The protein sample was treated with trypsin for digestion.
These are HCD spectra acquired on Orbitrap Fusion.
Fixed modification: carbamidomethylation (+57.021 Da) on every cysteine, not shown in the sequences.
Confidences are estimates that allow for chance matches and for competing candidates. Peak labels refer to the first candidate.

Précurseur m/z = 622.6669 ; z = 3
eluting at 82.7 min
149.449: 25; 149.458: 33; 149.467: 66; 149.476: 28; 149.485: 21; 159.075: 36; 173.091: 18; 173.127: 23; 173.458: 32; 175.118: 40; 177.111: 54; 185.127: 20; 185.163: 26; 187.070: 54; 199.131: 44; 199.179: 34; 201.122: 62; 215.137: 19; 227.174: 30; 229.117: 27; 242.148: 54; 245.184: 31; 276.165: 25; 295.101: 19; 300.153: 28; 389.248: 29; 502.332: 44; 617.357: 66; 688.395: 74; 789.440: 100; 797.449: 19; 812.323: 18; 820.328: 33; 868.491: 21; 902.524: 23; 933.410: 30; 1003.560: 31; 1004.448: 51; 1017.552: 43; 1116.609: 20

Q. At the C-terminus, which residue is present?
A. R = arginine.

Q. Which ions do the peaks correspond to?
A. 175.118 is y1 +R; 276.165 is y2 +T; 389.248 is y3 +L; 502.332 is y4 +I; 617.357 is y5 +D; 688.395 is y6 +A; 789.440 is y7 +T; 902.524 is y8 +I; 1017.552 is y9 +D; 1116.609 is y10 +V; 187.070 is b2 +GE; 300.153 is b3 +L; 159.075 is a2; 173.091 is internal-TA; 173.127 is internal-LS-CO; 199.179 is internal-IL-CO; 201.122 is internal-LS; 215.137 is internal-IT; 227.174 is internal-IL; 229.117 is internal-DI

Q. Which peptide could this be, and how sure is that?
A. GELSSYLVDITADILTR
Conf.: almost certain

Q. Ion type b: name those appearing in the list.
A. b2 and b3.

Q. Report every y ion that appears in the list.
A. y1, y2, y3, y4, y5, y6, y7, y8, y9 and y10.

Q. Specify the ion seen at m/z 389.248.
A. The peak at m/z 389.248 is the ion y3, which here means the last 3 residues (LTR), charge 1+.